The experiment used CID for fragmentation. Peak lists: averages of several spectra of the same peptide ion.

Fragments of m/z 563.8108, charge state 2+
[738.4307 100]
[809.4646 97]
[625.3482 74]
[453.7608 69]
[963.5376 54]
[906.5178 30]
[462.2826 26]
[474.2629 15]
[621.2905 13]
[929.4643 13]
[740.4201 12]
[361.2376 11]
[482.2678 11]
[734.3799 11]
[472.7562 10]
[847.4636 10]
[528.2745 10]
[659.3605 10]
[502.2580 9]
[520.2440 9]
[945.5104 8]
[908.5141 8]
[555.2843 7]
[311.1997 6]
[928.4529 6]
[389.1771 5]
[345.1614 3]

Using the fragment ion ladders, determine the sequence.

The neutral mass calculated from the precursor m/z 563.8108 and charge 2+ is 1125.607 Da.

The y series is read from the C-terminus and starts from water plus a proton (19.018):
y(n) 361.2376: +342.2198 = an unresolved gap
y(n) 462.2826: +101.0450 = T
y(n) 625.3482: +163.0656 = Y
y(n) 738.4307: +113.0825 = L/I
y(n) 809.4646: +71.0339 = A
y(n) 906.5178: +97.0532 = P
y(n) 963.5376: +57.0198 = G
Remaining mass between the last y ion and MH+: 163.08 = Y

From a start of one proton (1.007), the b ions read from the N-terminal end:
b(n) 389.1771: +388.1698 = an unresolved gap
b(n) 502.2580: +113.0809 = L/I

Partial sequence: YGPALYT<gap 342.2198>. L stands for leucine or isoleucine, which have the same mass.

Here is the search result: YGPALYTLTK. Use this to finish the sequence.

Gap 342.2198 -> LTK (342.227)
The peptide's calculated mass is 1125.607 Da.

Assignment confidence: near certain
Peak assignments:
738.4307  y6
809.4646  y7
625.3482  y5
453.7608  y8++
963.5376  y9
906.5178  y8
462.2826  y4
474.2629  a5
361.2376  y3
482.2678  y9++
659.3605  internal PALYTL
502.2580  b5
555.2843  precursor-NH3++
389.1771  b4